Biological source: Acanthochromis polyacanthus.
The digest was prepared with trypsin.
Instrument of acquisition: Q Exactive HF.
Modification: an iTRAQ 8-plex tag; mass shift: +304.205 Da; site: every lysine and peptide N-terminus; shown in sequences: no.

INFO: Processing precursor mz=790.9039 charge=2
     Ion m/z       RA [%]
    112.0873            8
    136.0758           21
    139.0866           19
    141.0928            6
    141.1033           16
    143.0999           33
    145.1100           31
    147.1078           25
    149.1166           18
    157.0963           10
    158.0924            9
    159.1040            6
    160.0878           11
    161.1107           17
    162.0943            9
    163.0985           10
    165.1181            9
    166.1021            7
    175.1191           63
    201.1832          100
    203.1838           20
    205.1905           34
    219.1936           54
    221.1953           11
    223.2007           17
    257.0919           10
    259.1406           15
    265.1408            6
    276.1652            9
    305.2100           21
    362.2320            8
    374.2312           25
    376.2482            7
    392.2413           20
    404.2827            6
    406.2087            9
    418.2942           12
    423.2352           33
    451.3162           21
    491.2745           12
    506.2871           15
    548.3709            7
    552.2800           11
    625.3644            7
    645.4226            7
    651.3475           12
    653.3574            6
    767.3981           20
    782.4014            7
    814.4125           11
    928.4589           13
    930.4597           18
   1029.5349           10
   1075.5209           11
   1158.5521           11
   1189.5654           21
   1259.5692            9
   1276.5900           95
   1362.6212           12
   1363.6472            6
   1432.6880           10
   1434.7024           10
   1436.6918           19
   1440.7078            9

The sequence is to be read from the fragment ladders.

The precursor m/z of 790.9039 at charge 2+ translates to a neutral mass of 1579.793 Da.

y ladder, read from the C-terminal end, beginning with water plus a proton (19.018):
y1 175.1191: +156.1013 = R
y2 276.1652: +101.0461 = T
y3 423.2352: +147.0700 = F
y4 552.2800: +129.0448 = E
y5 651.3475: +99.0675 = V
y6 814.4125: +163.0650 = Y
y7 928.4589: +114.0464 = N
y8 1075.5209: +147.0620 = F
y9 1189.5654: +114.0445 = N
The last y ion falls 391.24 short of MH+, which corresponds to S with the terminal +304.21

From a start of one proton (1.007), the b ions read from the N-terminal end:
b1 392.2413: +391.2340 = S with the terminal +304.21
b2 506.2871: +114.0458 = N
b3 653.3574: +147.0703 = F
b4 767.3981: +114.0407 = N
b5 930.4597: +163.0616 = Y
b6 1029.5349: +99.0752 = V

Answer: the peptide is SNFNYVEFTR, with calculated mass 1579.794 Da.

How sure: 0.99
Marked peaks: 175.1191 (y1), 276.1652 (y2), 423.2352 (y3), 552.2800 (y4), 651.3475 (y5), 814.4125 (y6), 928.4589 (y7), 1075.5209 (y8), 1189.5654 (y9), 392.2413 (b1), 506.2871 (b2), 653.3574 (b3), 767.3981 (b4), 930.4597 (b5), 1029.5349 (b6), 158.0924 (y1-NH3), 259.1406 (y2-NH3), 406.2087 (y3-NH3), 625.3644 (a3), 782.4014 (p-NH3++), 112.0873 (R-NH3 immonium), 136.0758 (Y immonium), 305.2100 (tag ion)